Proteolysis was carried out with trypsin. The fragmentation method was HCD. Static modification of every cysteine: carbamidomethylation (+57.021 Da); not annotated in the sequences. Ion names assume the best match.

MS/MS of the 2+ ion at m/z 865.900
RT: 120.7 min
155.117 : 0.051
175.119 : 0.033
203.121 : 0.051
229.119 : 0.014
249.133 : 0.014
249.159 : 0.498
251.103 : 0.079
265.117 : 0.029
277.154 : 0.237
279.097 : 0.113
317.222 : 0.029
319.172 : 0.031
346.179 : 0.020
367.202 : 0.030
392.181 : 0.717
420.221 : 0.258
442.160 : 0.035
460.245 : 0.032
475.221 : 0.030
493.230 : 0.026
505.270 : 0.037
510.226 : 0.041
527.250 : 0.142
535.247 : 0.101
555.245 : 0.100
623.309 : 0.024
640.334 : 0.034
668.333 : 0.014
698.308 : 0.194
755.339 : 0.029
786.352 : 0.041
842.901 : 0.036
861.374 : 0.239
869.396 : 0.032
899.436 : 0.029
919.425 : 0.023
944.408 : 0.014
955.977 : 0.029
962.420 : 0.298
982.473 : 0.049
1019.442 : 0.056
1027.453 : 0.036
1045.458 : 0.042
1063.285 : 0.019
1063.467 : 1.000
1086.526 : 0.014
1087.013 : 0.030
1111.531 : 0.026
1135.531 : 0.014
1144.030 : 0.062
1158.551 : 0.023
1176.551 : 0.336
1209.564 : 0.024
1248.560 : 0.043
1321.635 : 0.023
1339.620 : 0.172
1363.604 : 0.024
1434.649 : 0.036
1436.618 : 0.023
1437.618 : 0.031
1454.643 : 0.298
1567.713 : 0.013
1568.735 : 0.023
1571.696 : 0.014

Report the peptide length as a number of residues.
Residues: 14.

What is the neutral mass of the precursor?
Take the m/z, subtract 1.00728, multiply what remains by 2, and you get 1729.785 Da.

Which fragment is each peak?
175.119: y(1) +R, 319.172: y(3) +SG, 420.221: y(4) +T, 535.247: y(5) +D, 698.308: y(6) +Y, 861.374: y(7) +Y, 962.420: y(8) +T, 1063.467: y(9) +T, 1176.551: y(10) +I, 1339.620: y(11) +Y, 1454.643: y(12) +D, 1567.713: y(13) +L, 277.154: b(2) +YL, 392.181: b(3) +D, 555.245: b(4) +Y, 668.333: b(5) +I, 944.408: y(8)-H2O, 1045.458: y(9)-H2O, 1158.551: y(10)-H2O, 1436.618: y(12)-H2O, 1437.618: y(12)-NH3, 249.159: a(2), 527.250: a(4), 640.334: a(5), 229.119: int LD, 251.103: int DY-CO, 265.117: int TY, 279.097: int DY, 442.160: int YYD, 493.230: int DYIT

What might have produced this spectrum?
YLDYITTYYDTSGR [0.99]

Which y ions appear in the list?
y1, y3, y4, y5, y6, y7, y8, y9, y10, y11, y12 and y13.

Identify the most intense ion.
The ion observed at m/z 1063.467 is y(9). It represents the last 9 residues (TTYYDTSGR), charge 1+.

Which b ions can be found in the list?
b2, b3, b4 and b5.

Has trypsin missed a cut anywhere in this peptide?
None were missed.